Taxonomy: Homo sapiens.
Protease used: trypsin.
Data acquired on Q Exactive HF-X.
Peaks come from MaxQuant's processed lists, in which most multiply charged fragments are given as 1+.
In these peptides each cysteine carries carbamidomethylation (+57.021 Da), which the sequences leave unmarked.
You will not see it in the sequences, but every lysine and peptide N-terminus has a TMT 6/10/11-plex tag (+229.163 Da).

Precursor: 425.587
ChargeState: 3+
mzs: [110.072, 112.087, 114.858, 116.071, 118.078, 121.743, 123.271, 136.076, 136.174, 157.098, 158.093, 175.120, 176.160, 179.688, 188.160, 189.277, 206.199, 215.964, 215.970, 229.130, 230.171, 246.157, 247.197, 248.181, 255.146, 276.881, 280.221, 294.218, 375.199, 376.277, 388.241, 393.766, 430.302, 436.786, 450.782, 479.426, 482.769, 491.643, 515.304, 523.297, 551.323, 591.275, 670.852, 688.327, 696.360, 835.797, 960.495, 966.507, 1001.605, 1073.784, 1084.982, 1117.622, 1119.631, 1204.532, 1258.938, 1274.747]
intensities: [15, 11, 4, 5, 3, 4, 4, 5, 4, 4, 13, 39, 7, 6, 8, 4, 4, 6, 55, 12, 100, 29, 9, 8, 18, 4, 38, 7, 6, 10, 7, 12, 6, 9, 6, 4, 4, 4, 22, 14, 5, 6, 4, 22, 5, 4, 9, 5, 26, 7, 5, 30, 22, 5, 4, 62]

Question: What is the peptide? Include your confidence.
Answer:
1. KPSEEAR - 0.98

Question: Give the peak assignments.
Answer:
- imm R-NH3, 112.087
- y1-NH3, 158.093
- y1, 175.120
- y2-NH3, 229.130
- whole tag, 230.171
- y2, 246.157
- b1²⁺, 294.218
- y3, 375.199
- b4²⁺, 450.782
- b5²⁺, 515.304
- y5, 591.275
- y6, 688.327
- p, 1274.747

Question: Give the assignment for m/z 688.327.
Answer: That's y6 at m/z 688.327, in other words the last 6 residues (PSEEAR), charge 1+.

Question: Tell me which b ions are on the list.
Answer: b1, b4 and b5.

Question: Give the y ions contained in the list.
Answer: y1, y2, y3, y5 and y6.